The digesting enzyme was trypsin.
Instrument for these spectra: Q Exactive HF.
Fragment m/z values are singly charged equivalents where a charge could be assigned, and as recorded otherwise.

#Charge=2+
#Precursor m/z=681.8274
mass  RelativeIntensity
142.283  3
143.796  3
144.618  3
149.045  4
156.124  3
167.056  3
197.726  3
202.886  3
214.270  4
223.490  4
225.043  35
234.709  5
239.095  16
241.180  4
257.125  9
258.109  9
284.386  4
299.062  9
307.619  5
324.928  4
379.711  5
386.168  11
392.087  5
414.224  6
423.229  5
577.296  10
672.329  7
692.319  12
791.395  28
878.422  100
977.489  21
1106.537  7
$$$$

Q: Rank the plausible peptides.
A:
1) GAQEVSVDSEVSR 99%

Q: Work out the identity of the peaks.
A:
878.422 → y8
791.395 → y7
977.489 → y9
692.319 → y6
386.168 → b4
577.296 → y5
258.109 → int QE
257.125 → b3
1106.537 → y10